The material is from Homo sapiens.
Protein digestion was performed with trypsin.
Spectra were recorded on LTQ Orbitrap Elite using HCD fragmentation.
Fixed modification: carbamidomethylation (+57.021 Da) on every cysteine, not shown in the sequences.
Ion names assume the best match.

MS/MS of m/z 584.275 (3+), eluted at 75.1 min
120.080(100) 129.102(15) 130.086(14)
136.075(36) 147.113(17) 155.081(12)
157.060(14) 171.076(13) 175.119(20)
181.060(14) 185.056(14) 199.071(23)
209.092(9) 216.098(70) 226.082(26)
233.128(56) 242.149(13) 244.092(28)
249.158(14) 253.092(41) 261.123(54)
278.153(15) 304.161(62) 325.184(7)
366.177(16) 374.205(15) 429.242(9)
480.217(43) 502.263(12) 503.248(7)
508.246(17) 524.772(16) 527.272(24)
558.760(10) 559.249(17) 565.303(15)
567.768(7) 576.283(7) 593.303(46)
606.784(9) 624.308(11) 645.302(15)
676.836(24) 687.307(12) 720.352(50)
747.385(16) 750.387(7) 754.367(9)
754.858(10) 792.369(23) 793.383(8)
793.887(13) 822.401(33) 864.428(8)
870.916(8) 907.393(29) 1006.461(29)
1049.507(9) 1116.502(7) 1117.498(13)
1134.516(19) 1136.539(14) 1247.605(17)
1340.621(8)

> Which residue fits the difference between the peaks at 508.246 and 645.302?
For a gap of 137.056, the match is histidine (H), with residue mass 137.059.

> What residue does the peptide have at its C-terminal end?
K (lysine).

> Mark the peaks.
120.08: Imm-F | 129.10: y1-H2O | 130.09: y1-NH3 | 136.08: Imm-Y | 147.11: y1 | 216.10: a2 | 226.08: b2-H2O | 242.15: int LQ | 244.09: b2 | 261.12: y2-NH3 | 278.15: y2 | 374.21: int PYL | 502.26: int PYLQ | 503.25: y12^3+ | 508.25: y4 | 558.76: y9-H2O^2+ | 559.25: y9-NH3^2+ | 567.77: y9^2+ | 624.31: y10^2+ | 645.30: y5 | 754.37: y12^2+ | 792.37: y6 | 907.39: y7 | 1006.46: y8 | 1116.50: y9-H2O | 1117.50: y9-NH3 | 1134.52: y9 | 1247.61: y10

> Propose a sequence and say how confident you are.
NEPYLQVDFHTEMK
Chance of being right: 99%
Runners-up: none in contention